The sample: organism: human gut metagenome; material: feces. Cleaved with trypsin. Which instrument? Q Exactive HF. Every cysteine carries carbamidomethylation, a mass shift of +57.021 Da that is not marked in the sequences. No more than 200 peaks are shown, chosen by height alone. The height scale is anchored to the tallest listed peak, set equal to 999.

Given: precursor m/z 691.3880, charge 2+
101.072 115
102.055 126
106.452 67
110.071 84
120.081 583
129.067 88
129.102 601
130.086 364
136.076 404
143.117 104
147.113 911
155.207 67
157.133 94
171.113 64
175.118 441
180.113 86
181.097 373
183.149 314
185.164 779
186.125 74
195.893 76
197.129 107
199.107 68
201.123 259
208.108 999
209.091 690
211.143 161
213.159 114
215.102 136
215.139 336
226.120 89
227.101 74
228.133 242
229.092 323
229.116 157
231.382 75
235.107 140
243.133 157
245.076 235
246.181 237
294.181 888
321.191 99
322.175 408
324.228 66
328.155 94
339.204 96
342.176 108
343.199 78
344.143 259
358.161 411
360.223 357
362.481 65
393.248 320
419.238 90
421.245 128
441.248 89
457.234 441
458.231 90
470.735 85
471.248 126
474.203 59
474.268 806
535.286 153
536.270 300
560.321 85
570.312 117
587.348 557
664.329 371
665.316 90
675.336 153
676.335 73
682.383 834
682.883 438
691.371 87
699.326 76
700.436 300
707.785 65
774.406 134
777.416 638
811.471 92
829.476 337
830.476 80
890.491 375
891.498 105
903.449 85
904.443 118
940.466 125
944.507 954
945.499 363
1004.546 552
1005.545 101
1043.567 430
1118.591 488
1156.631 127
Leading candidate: QPIVDEIINNVK
ID confidence: 99%
Modifications: none
Molecular formula: C61H104N16O20
Monoisotopic mass: 1380.7613 Da
Precursor mass error: +0.1 ppm
Cleavages seen: 10 of 11
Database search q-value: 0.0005
Neutral mass: 1380.761 Da
Order taken from the database: Q1-P2
Ions assigned:
| m/z | ion |
|---|---|
| 208.108 | b2-18 |
| 944.507 | y8 |
| 147.113 | y1 |
| 682.383 | precursor-18(2+) |
| 474.268 | y4 |
| 185.164 | internal IV-28 |
| 209.091 | b2-17 |
| 777.416 | b7-18 |
| 129.102 | y1-18 |
| 587.348 | y5 |
| 1004.546 | b9-18 |
| 1118.591 | b10-18 |
| 457.234 | y4-17 |
| 682.883 | precursor-18(2+) M+1 |
| 1043.567 | y9 |
| 358.161 | internal DEI |
| 322.175 | b3-17 |
| 890.491 | b8-18 |
| 664.329 | b6-18 |
| 130.086 | y1-17 |
| 945.499 | y8 M+1 |
| 360.223 | y3 |
| 829.476 | y7 |
| 215.139 | internal EI-28 |
| 229.092 | internal NN |
| 183.149 | internal PI-28 |
| 700.436 | y6 |
| 536.270 | b5-17 |
| 344.143 | internal VDE |
| 228.133 | internal IN |
| 246.181 | y2 |
| 245.076 | internal DE |
| 211.143 | internal PI |
| 243.133 | internal EI |
| 535.286 | b5-18 |
| 215.102 | internal VD |
| 421.245 | b4-17 |
| 1156.631 | y10 |
| 471.248 | internal DEII |
| 102.055 | E immonium |
| 570.312 | y5-17 |
| 101.072 | a1 |
| 213.159 | internal IV |
| 342.176 | internal INN |
| 891.498 | b8-18 M+1 |
| 1005.545 | b9-18 M+1 |
| 321.191 | b3-18 |
| 339.204 | b3 |
| 811.471 | y7-18 |
| 665.316 | b6-17 |
| 458.231 | y4-17 M+1 |
| 226.120 | b2 |
| 441.248 | internal INNV |
| 830.476 | y7 M+1 |
| 343.199 | y3-17 |